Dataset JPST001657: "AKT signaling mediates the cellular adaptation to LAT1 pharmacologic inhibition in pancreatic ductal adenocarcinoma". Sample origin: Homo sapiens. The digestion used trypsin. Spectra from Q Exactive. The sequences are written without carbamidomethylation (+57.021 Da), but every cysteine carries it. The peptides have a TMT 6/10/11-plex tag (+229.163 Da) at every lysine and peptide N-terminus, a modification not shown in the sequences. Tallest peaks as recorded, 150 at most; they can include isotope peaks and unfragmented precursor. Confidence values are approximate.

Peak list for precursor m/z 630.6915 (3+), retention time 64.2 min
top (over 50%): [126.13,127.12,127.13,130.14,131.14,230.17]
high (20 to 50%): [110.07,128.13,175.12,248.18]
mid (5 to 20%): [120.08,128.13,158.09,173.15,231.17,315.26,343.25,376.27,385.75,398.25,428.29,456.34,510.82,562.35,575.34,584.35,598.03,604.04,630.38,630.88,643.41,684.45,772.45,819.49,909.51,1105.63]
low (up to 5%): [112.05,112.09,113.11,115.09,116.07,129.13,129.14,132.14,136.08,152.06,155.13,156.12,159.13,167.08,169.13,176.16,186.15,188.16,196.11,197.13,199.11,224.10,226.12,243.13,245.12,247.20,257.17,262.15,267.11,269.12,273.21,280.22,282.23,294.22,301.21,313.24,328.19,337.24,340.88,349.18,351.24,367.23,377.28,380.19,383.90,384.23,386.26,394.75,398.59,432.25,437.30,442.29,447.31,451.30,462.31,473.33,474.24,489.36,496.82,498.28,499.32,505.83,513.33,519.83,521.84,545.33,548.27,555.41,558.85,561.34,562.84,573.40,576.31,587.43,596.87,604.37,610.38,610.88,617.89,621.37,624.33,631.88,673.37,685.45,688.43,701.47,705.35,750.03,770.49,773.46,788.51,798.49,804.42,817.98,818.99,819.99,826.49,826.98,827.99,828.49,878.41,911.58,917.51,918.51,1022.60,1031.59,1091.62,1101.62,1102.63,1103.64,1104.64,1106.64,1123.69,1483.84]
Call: KNS[Phospho]IHELLLER
Est. probability: 99%
PTMs: phosphorylation on S3
Chemical formula: C75[13C]8H143N20[15N]2O25P
Calculated mass: 1889.0541 Da
Explained intensity: 63%
Cleavages seen: 7 of 10
Taxon: Homo sapiens
Residues the ladder does not order: L7-E10
Fragment annotation:
ion	m/z
reporter	127.13
reporter	130.14
reporter	131.14
reporter	127.12
reporter	126.13
tag ion	230.17
reporter	128.13
y1	175.12
immonium H	110.07
b3-H3PO4(2+)	385.75
b6-H3PO4(2+)	575.34
prec-H3PO4(3+)	598.03
y5	643.41
reporter	128.13
y6	772.45
y7	909.51
y1-NH3	158.09
b5-H3PO4(2+)	510.82
tag ion iso1	231.17
b2-NH3	684.45
b3-H3PO4	770.49
b8-H3PO4(2+)	688.43
immonium R-NH3	112.09
reporter	129.13
reporter	129.14
b2(2+)	351.24
b4-H3PO4(2+)	442.29
y9-H3PO4	1091.62
reporter iso1	132.14
b2	701.47
b2-NH3 iso1	685.45
b6(2+)	624.33
b1	587.43
y6 iso1	773.46
b1(2+)	294.22
y8	1022.60
int IHE	380.19